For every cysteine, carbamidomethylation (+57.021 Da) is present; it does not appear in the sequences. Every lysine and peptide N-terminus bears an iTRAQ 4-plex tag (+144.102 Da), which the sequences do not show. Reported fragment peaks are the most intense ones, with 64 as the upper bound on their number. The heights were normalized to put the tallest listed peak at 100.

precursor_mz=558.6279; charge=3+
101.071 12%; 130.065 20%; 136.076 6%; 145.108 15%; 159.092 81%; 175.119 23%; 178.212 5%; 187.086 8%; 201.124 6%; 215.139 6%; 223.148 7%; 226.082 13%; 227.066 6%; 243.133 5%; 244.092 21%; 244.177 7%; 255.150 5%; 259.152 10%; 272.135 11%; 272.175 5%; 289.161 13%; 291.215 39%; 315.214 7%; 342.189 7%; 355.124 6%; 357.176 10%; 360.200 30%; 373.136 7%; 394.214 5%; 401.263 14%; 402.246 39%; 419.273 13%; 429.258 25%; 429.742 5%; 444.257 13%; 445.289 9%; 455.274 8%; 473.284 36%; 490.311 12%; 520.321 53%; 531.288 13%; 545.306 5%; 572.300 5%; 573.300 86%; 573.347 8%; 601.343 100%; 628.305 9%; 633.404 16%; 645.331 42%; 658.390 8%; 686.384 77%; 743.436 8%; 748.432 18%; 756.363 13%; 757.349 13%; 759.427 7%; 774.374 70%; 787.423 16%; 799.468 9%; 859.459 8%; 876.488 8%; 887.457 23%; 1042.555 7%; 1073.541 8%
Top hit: NTIQWLENELNR
Assignment confidence: near certain, 99%
Chemical formula: C70[13C]3H116N21[15N]O23 | Monoisotopic mass: 1672.8655 Da | Intensity explained: 57% | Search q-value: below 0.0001 | Protein match: Kinesin-1 heavy chain (Kif5b, Q61768) | Organism: Mus musculus | Measured neutral mass: 1672.862 Da
Labelled peaks: 601.343 [b4], 159.092 [imm. W], 774.374 [y6], 645.331 [y5], 402.246 [y3], 473.284 [b3], 360.200 [b2], 887.457 [y7], 175.119 [y1], 244.092 [EN internal], 787.423 [b5], 145.108 [whole tag], 531.288 [y4], 289.161 [y2], 226.082 [EN-H2O internal], 756.363 [y6-H2O], 757.349 [y6-NH3], 101.071 [imm. Q], 272.135 [y2-NH3], 259.152 [b1], 357.176 [LEN internal], 628.305 [y5-NH3], 445.289 [a3], 1073.541 [y8], 573.347 [a4], 455.274 [b3-H2O], 759.427 [a5], 373.136 [ENE internal], 342.189 [b2-H2O], 215.139 [TI internal], 355.124 [ENE-H2O internal], 243.133 [LE internal]

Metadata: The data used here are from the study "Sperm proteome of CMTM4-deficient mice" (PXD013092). Sample from Mus musculus. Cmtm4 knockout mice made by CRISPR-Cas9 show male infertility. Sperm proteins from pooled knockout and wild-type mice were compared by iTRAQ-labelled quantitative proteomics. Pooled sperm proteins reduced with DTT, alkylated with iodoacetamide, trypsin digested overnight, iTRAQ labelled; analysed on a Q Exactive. Recorded for this sample: material: sperm; itraq mix: Cmtm4 knockout and wild type. Enzyme used for proteolysis: trypsin. MS instrument: Q Exactive.